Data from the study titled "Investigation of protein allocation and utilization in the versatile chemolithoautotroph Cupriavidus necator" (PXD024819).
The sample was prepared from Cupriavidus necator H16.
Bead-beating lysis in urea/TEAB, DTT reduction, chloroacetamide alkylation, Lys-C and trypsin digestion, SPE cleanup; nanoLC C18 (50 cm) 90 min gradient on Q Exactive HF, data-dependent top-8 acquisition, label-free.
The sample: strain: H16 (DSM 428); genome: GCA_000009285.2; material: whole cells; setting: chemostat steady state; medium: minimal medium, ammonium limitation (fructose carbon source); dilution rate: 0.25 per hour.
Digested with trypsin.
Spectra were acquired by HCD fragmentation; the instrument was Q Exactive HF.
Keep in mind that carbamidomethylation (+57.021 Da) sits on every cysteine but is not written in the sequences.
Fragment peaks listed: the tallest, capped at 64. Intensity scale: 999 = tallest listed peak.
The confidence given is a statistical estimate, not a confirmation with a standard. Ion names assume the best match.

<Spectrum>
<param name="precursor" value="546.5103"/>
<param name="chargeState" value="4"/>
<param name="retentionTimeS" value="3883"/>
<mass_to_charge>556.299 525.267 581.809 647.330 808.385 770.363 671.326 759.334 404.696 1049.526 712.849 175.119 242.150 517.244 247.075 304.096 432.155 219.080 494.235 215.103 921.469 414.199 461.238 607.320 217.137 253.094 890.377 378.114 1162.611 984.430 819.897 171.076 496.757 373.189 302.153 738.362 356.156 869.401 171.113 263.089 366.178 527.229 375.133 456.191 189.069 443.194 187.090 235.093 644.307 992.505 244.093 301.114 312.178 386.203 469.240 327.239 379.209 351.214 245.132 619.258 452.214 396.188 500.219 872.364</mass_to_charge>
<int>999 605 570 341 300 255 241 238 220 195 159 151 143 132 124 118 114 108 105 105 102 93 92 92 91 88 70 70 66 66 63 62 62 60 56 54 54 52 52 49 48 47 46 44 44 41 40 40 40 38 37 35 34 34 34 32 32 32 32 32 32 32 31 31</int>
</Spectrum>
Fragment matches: 171.113 internal-GL, 175.119 y1, 189.069 b2, 215.103 internal-VD, 217.137 internal-ML-CO, 219.080 internal-DM-CO, 235.093 internal-MM-CO, 242.150 internal-AGL, 244.093 internal-GDA, 245.132 internal-ML, 247.075 internal-DM, 253.094 internal-HD, 263.089 internal-MM, 301.114 internal-GDAG, 302.153 internal-MLG, 304.096 b3, 312.178 y2, 366.178 internal-LHD, 373.189 internal-MLGA, 375.133 b4, 378.114 internal-DMM, 379.209 internal-GALH, 404.696 y6++, 432.155 b5, 461.238 y7++, 496.757 y8++, 525.267 y9++, 527.229 b6-H2O, 556.299 y4, 581.809 y10++, 644.307 b7, 647.330 y11++, 671.326 y5, 712.849 y12++, 759.334 b8, 770.363 y13++, 808.385 y6, 819.897 y14++, 872.364 b9-H2O, 890.377 b9, 921.469 y7, 992.505 y8, 1049.526 y9, 1162.611 y10
Putative IDs:
1) MGDAGLVDMMLGALHDPFHR (99%)
Mods: none
Chemical formula: C94H147N27O27S3
Precursor error: -0.0 ppm
Matched intensity: 85%
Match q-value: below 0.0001
Taxon: Cupriavidus necator